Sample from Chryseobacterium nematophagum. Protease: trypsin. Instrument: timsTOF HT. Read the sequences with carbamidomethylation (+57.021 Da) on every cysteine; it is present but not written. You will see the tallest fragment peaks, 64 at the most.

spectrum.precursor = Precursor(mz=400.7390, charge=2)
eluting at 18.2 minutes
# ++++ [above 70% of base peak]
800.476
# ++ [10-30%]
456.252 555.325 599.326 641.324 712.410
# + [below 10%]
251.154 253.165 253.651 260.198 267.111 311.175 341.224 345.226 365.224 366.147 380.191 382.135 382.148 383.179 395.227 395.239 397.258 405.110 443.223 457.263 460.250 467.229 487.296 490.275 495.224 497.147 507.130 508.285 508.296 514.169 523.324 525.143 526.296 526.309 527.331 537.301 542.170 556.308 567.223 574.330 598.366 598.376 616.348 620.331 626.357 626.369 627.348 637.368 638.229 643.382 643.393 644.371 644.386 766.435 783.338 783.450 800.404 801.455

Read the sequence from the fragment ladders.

Taking the precursor at m/z 400.7390 with its charge of 2+, we get a neutral mass of 799.463 Da.

For the y series, read from the C-terminus and start from water plus a proton (19.018):
y 345.226: +326.208 = a gap that this step does not resolve
y 460.250: +115.024 = D
y 616.348: +156.098 = R
Interval from the last y ion to the full peptide (MH+): 184.12 = a gap that fits A + L/I (order open)

b ladder as read from the N-terminus, with a proton (1.007) as the base:
b 341.224: +340.217 = a gap that this step does not resolve
b 456.252: +115.028 = D
b 555.325: +99.073 = V
b 626.357: +71.032 = A
The last b ion falls 156.10 short of MH+ minus water, which corresponds to R

From these steps alone: [gap 184.12]RDVAR.

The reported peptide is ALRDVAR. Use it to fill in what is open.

Gap 184.12 -> AL (184.121)
The peptide's calculated mass is 799.466 Da.

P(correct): 99%
Fragment ions: 345.226 = y3; 460.250 = y4; 616.348 = y5; 365.224 = y6^2; 341.224 = b3; 456.252 = b4; 555.325 = b5; 626.357 = b6; 443.223 = y4-NH3; 599.326 = y5-NH3; 712.410 = y6-NH3; 537.301 = b5-H2O; 527.331 = a5; 598.366 = a6